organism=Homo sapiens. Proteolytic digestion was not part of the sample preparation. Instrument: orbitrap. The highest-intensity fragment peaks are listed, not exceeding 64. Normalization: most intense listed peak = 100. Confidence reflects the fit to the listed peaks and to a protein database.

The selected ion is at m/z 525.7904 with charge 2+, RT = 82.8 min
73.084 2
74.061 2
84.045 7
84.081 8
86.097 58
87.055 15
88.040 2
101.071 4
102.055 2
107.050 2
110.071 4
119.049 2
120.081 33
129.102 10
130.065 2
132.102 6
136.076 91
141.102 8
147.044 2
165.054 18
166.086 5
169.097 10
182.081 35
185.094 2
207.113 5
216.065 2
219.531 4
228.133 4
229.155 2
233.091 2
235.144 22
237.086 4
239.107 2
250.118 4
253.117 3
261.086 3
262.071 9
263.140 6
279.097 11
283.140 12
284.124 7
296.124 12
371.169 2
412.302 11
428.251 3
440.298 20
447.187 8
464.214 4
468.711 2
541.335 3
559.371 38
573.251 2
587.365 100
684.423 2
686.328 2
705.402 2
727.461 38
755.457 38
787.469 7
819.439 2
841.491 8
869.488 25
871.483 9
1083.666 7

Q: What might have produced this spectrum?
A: RLGIFPANY
P(correct): 0.99

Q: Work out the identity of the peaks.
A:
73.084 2 ?
74.061 2 ?
84.045 7 ?
84.081 8 ?
86.097 58 immonium L/I
87.055 15 immonium N
88.040 2 ?
101.071 4 ?
102.055 2 ?
107.050 2 ?
110.071 4 ?
119.049 2 ?
120.081 33 immonium F
129.102 10 ?
130.065 2 ?
132.102 6 ?
136.076 91 immonium Y
141.102 8 int PA-CO
147.044 2 ?
165.054 18 ?
166.086 5 ?
169.097 10 int PA
182.081 35 y1
185.094 2 ?
207.113 5 ?
216.065 2 ?
219.531 4 ?
228.133 4 ?
229.155 2 ?
233.091 2 ?
235.144 22 ?
237.086 4 ?
239.107 2 ?
250.118 4 ?
253.117 3 ?
261.086 3 ?
262.071 9 ?
263.140 6 ?
279.097 11 y2-NH3
283.140 12 int PAN
284.124 7 ?
296.124 12 y2
371.169 2 ?
412.302 11 a4
428.251 3 ?
440.298 20 b4
447.187 8 y4-NH3
464.214 4 y4
468.711 2 ?
541.335 3 ?
559.371 38 a5
573.251 2 ?
587.365 100 b5
684.423 2 b6
686.328 2 ?
705.402 2 ?
727.461 38 a7
755.457 38 b7
787.469 7 ?
819.439 2 ?
841.491 8 ?
869.488 25 ?
871.483 9 ?
1083.666 7 ?

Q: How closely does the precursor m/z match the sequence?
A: Theoretical m/z = 525.7902, thus error = +0.4 ppm.

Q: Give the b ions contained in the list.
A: b4, b5, b6 and b7.

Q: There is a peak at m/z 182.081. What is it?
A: At m/z 182.081 the ion is y1, which denotes the last residue (Y), charge 1+.